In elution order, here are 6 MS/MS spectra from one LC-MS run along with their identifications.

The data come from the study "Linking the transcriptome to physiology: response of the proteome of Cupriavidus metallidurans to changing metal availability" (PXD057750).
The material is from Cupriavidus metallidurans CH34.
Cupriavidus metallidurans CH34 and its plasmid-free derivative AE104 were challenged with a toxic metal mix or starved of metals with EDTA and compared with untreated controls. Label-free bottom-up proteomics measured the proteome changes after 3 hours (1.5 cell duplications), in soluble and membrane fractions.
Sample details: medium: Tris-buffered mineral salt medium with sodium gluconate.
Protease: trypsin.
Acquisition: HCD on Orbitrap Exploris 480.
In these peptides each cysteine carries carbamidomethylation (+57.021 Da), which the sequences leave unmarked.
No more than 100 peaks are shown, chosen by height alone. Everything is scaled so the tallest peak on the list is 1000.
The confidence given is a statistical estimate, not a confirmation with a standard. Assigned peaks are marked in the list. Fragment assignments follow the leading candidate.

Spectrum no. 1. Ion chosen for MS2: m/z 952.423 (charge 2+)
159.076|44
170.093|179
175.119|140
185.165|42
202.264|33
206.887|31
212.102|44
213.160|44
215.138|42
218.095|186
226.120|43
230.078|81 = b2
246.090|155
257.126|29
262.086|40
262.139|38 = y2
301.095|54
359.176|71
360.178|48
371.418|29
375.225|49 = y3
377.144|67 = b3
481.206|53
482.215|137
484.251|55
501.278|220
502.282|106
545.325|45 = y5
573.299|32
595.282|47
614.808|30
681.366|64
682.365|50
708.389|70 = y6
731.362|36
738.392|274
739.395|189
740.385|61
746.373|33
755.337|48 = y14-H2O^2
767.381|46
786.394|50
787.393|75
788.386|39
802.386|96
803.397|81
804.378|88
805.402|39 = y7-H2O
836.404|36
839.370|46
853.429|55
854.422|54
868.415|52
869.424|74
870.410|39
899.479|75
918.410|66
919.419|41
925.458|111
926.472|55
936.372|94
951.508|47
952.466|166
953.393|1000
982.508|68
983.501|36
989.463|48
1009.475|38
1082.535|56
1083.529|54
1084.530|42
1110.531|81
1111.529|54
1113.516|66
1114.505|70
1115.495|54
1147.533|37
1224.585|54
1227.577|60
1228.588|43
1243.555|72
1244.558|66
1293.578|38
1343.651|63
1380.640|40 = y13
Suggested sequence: DNFM(+15.99)SGDQAVDYGLIDK
Estimated confidence: 90%

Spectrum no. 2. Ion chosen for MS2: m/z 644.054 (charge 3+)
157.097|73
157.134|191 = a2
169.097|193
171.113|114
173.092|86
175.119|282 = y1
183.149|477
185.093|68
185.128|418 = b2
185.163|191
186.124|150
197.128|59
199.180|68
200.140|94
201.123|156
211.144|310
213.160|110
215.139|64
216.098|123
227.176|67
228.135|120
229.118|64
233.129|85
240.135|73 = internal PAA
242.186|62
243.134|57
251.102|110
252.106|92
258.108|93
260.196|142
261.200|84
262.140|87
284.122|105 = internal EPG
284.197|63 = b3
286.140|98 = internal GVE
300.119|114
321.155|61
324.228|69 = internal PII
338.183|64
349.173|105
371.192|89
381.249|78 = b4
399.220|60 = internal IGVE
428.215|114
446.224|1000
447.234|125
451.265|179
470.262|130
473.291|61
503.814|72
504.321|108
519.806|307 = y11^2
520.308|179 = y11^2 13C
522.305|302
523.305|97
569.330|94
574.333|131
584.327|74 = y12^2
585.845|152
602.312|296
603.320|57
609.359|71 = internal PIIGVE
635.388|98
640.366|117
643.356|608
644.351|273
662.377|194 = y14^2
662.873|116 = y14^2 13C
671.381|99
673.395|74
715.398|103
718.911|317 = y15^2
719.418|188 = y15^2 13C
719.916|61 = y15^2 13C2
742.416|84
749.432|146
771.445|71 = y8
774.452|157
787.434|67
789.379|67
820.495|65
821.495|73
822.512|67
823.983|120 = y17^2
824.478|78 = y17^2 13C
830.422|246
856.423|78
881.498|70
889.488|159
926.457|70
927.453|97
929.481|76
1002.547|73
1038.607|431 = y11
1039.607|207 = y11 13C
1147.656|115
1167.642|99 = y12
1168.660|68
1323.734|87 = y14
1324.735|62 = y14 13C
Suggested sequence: LAVPIIGVEPGLKPAAAASR
Estimated confidence: 99%

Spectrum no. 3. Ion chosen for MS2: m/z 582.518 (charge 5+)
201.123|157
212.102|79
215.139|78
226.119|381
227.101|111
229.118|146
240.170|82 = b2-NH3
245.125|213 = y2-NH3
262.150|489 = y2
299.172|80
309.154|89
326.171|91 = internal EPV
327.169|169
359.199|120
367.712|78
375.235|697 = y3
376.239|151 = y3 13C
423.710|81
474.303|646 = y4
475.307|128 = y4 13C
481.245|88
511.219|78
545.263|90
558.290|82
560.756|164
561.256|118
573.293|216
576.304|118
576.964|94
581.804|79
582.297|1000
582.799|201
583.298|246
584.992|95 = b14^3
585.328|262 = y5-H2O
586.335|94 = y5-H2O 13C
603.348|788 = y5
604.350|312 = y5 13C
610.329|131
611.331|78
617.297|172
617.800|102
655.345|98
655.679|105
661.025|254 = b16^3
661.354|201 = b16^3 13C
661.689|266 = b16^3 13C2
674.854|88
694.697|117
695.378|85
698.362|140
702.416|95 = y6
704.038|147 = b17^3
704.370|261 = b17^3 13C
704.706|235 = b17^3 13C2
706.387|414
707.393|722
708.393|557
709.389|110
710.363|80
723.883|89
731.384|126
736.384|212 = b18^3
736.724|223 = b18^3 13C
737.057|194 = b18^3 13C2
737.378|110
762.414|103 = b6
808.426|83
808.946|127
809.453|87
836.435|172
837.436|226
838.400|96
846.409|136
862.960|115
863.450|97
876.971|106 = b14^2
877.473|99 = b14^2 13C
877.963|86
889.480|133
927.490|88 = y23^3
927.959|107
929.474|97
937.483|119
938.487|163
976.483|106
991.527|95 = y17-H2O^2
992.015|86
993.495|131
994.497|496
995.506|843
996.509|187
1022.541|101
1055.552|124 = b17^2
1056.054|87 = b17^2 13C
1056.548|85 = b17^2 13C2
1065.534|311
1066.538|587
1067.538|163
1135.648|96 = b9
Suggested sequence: KKYDNIFLIHTLEHLDEPVEVLSR
Estimated confidence: 99%

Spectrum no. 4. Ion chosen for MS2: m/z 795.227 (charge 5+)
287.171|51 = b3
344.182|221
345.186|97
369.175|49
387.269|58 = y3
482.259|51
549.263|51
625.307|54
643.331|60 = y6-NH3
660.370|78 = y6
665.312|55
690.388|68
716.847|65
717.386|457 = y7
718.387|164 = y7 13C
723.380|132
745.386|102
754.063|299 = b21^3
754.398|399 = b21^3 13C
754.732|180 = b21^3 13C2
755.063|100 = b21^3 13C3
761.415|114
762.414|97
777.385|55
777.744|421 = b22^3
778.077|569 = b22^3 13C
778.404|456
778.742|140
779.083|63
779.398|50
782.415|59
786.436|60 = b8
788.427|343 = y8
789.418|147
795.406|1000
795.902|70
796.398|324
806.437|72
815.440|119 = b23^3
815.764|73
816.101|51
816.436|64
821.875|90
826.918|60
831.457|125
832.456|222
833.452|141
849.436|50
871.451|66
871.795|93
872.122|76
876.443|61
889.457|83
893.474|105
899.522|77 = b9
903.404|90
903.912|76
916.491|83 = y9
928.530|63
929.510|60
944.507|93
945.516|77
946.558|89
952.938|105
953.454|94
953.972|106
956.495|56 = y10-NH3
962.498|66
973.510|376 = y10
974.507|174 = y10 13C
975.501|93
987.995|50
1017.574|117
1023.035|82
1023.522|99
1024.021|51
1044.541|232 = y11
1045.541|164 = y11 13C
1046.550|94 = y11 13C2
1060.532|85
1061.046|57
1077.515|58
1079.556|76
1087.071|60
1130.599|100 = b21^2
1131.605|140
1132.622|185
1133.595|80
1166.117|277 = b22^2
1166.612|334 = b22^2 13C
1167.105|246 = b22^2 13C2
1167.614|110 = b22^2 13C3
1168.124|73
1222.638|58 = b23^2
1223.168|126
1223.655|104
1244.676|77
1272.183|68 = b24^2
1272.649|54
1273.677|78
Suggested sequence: TGKPVFGVLPYLHGLHLDAEDAIVSAQVAGQAGGSEVLR
Estimated confidence: 90%

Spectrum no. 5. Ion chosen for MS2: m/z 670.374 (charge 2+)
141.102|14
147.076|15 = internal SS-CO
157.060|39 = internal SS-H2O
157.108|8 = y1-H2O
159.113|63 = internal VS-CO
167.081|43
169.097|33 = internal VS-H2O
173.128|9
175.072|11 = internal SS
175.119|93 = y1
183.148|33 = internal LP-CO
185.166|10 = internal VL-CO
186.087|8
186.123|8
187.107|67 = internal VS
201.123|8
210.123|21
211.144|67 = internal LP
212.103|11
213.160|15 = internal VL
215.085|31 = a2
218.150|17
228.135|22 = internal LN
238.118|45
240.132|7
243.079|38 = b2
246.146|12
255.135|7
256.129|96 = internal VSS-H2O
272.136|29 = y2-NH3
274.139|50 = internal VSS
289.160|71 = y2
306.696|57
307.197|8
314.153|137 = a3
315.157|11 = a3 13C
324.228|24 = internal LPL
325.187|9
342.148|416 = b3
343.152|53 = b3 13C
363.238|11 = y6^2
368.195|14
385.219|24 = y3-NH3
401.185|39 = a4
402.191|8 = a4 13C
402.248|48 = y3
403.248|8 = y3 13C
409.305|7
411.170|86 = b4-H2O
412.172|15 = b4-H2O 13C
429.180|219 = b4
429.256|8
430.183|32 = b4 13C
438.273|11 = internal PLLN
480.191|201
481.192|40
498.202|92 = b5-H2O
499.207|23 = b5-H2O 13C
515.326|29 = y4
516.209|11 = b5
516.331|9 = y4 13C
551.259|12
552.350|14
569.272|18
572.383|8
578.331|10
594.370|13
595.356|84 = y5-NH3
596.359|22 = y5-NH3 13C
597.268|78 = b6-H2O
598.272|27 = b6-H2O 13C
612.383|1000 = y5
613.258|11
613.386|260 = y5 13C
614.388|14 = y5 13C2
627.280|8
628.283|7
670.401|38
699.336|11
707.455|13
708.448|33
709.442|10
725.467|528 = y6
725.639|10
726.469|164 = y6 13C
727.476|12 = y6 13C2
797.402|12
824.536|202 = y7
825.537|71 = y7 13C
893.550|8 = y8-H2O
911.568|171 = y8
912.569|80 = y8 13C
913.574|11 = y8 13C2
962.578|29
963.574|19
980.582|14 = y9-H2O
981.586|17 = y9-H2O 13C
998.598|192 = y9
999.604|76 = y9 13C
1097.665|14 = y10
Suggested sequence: (-17.03)-QMVSSVLPLLNR
Estimated confidence: 99%

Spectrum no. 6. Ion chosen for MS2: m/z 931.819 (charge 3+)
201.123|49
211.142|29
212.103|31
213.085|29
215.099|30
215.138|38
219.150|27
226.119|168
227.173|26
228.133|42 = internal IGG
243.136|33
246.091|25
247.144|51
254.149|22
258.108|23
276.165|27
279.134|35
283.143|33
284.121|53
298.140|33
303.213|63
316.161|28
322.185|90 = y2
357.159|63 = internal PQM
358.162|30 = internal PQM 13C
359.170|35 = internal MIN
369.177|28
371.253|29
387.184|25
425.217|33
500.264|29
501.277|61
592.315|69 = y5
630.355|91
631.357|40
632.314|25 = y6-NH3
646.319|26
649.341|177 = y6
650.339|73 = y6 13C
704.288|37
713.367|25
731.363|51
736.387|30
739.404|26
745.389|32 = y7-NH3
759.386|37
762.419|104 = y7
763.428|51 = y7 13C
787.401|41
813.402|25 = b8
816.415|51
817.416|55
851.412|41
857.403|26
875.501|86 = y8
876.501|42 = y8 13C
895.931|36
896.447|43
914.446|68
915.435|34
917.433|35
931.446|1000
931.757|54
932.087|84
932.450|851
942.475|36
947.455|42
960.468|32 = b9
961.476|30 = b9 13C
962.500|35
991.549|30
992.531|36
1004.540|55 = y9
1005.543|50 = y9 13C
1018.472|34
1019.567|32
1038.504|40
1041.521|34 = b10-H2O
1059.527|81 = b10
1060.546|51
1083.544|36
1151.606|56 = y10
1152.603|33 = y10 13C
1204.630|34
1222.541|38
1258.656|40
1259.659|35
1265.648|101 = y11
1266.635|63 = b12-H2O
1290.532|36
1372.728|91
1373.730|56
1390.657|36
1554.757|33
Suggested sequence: IAAATQEQFVPQMINFELIGGVNFR
Estimated confidence: 90%